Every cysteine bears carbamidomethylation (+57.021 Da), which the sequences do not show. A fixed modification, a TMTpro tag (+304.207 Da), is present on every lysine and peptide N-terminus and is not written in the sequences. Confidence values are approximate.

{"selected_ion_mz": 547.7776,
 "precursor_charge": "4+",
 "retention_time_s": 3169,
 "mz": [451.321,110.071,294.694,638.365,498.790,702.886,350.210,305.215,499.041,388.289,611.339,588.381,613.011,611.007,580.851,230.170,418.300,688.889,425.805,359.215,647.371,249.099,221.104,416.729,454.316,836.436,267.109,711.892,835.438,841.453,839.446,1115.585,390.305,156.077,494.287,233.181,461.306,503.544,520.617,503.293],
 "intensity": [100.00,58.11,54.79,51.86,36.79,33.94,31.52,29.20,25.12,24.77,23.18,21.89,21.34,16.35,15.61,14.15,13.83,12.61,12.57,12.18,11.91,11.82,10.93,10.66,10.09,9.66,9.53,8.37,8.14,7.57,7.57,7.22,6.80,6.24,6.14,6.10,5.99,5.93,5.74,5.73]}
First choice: LKGS(+79.97)S(+79.97)DDEHK
Confidence: 0.99
Modified residues: phosphorylation on S4 and phosphorylation on S5
Mass error: +0.8 ppm
Intensity explained: 50%
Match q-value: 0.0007
Order taken from the database: S4-D6
Peak identities: y1 451.321, y2 588.381, y2^2 294.694, y3^2 359.215, y4^2 416.729, b1 418.300, b2^2 425.805, b3^2 454.316, y3-H2O^2 350.210, a1 390.305, internal EH-H2O 249.099, internal EH 267.109, H immonium 110.071, cleaved tag 305.215

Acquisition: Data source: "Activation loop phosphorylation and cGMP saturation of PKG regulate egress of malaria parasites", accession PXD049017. The specimen is from Plasmodium falciparum 3D7. Conditions of this sample: strain: 3D7; material: schizonts; treatment: compound 2 for 2 h then washout for 15 min; extract: phosphopeptides (SMOAC TiO2 and Fe-NTA), high pH reversed-phase fraction; tmt mix: PKG-GFP control, pkg T695A and pkg T695E lines (rapamycin treated), 3 biological x 2 technical replicates; fraction: 4. Digestion of the proteins employed trypsin. Fragmentation: HCD; instrument: Orbitrap Eclipse.